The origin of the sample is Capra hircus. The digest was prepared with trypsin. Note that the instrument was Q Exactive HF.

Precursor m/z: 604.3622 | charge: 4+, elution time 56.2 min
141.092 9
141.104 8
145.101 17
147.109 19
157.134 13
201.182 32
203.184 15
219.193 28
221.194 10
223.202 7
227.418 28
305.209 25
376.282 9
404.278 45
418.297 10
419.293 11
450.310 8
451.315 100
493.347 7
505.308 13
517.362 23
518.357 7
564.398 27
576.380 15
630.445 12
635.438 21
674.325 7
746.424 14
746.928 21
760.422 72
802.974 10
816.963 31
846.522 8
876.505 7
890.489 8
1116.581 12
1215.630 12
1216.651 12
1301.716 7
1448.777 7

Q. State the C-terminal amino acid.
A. Lysine, i.e. K.

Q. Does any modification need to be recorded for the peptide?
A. Yes, the peptide has an iTRAQ 8-plex tag on the N-terminus and an iTRAQ 8-plex tag on K16.

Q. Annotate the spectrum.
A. intact tag at 305.209, a1 at 376.282, b1 at 404.278, y1 at 451.315, b2 at 517.362, y2 at 564.398, b3 at 630.445, y3 at 635.438, b11²⁺ at 760.422, b12²⁺ at 816.963, b5 at 846.522, b13²⁺ at 890.489

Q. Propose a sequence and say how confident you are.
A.
* (itraq8)-VLLSEFRPSGELFAIK(itraq8) | firm

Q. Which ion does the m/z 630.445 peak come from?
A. m/z 630.445 is labelled b3, which refers to the first 3 residues (VLL), charge 1+.

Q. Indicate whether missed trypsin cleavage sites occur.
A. No site was missed.